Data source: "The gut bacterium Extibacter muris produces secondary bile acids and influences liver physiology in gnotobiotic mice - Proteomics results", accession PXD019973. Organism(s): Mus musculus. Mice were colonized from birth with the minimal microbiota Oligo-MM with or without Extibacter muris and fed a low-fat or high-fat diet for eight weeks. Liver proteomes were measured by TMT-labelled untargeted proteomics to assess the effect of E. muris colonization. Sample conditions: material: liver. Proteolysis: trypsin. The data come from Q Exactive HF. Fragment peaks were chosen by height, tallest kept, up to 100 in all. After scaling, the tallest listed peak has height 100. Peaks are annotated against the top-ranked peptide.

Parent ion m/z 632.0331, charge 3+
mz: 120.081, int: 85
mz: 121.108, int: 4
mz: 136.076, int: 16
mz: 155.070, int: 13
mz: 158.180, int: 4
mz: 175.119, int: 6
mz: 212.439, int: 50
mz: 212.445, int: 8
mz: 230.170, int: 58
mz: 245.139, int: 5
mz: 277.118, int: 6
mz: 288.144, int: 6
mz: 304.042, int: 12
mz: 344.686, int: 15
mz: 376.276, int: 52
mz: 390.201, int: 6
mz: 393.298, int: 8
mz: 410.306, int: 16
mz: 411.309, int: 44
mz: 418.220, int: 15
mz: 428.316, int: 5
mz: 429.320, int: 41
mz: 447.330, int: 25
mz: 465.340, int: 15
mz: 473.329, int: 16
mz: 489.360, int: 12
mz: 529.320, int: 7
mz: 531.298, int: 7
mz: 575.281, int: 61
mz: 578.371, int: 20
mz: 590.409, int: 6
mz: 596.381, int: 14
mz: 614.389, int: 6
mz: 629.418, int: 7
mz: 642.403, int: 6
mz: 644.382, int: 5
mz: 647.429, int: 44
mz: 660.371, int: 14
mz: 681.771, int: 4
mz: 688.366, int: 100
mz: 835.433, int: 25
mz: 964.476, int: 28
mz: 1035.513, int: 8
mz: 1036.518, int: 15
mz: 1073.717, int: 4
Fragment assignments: 120.081: imm F | 230.170: intact tag | 277.118: internal-FE | 376.276: y1 | 390.201: b1 | 489.360: y2 | 575.281: b3 | 590.409: y3 | 629.418: y4-18 | 647.429: y4 | 660.371: a4 | 688.366: b4 | 835.433: b5 | 964.476: b6 | 1035.513: b7
Proposed peptide: [TMT6plex]-C[Carbamidomethyl]ANLFEALVGTLK[TMT6plex] (99%)
Formula: C80[13C]8H146N18[15N]2O23S
Calculated monoisotopic mass: 1893.0800 Da
Precursor error: -1.3 ppm
Explained intensity: 55%
Bonds covered: 10 of 12
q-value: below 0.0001
Protein match: Costars family protein ABRACL (Abracl, Q4KML4)
Measured neutral mass: 1893.077 Da
Order taken from the database: A2-N3, L8-V9